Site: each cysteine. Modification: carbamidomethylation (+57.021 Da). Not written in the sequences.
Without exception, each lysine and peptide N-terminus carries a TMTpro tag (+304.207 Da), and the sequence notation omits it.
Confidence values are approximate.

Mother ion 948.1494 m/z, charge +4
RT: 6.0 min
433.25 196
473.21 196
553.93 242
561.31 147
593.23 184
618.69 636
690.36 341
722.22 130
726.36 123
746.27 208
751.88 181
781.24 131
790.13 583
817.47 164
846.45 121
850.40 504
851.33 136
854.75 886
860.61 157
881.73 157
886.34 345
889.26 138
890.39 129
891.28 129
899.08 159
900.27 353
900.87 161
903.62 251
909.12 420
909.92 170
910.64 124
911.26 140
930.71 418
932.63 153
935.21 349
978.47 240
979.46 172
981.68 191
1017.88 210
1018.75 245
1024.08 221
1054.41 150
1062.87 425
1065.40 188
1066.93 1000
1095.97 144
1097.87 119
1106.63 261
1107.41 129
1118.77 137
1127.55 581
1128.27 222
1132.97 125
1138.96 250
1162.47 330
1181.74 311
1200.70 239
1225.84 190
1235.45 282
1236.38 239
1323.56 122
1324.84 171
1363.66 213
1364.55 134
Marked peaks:
y6 593.23
y7 722.22
y10 1065.40
b1 433.25
b2 561.31
b3 690.36
b14^2+ 1062.87
y8 or b4 850.40
b5 or y9 978.47
Ranked matches:
  QQECQQESQQECQQESQQESQQESQQGSS [0.90]
Elemental formula: C138[13C]7H230N46[15N]2O67S2
Calculated mass: 3788.5683 Da
Matched intensity: 15%
Observed mass: 3788.568 Da
Residues the ladder does not order: C4-Q14, E15-E19, S20-Q22, S24-S29

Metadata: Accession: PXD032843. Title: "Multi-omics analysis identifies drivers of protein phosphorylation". The sample was sourced from Mus musculus. The sample: strain: Collaborative Cross strains (mixed in multiplex); material: kidney; treatment: fasted 6 hours; extract: Fe-NTA phosphopeptide enrichment; multiplexed samples: male and female mice of 58 Collaborative Cross strains plus pooled reference. Digest: trypsin. Precursor fragmentation: CID. MS2 resolution: low (0.5 m/z tolerance).